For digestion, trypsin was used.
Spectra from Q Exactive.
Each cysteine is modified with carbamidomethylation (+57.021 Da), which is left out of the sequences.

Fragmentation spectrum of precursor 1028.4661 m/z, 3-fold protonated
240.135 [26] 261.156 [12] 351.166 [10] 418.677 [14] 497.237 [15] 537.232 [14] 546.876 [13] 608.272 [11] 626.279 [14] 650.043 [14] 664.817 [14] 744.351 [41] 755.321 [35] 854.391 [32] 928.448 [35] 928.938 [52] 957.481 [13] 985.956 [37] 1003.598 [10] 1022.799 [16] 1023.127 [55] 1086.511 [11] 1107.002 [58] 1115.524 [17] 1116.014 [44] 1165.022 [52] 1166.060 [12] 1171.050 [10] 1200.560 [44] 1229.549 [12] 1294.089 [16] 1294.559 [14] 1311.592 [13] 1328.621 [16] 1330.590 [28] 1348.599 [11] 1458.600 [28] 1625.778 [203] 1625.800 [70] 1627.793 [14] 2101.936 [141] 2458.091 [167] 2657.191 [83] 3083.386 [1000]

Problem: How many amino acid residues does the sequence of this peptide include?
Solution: It has 27 residues.

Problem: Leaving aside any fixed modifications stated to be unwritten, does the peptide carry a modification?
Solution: The answer is yes: cyclisation to pyroglutamate on the N-terminus.

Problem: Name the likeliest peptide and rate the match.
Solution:
  (pyro)-QKGEAEEVQMDTEPTVQNEGRPEEQNK [99%]

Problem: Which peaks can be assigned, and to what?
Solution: [(240.135, "b2+"), (261.156, "y2+"), (497.237, "b5+"), (608.272, "b6-H2O+"), (626.279, "b6+"), (664.817, "y11++"), (744.351, "y6+"), (755.321, "b7+"), (854.391, "b8+"), (928.448, "y16++"), (957.481, "y8+"), (985.956, "y17++"), (1022.799, "prec-NH3+++"), (1023.127, "prec-NH3+++ isotope"), (1086.511, "y9+"), (1107.002, "y19-NH3++"), (1115.524, "y19++"), (1165.022, "y20++"), (1200.560, "y10+"), (1229.549, "y21++"), (1294.089, "y22++"), (1311.592, "y11-NH3+"), (1328.621, "y11+"), (1458.600, "b13+"), (1625.778, "y14+"), (2101.936, "y18+"), (2458.091, "y21+"), (3083.386, "prec+")]

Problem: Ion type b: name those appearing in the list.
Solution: b2, b5, b6, b7, b8 and b13.

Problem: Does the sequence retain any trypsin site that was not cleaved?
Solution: It contains 1, located after K2.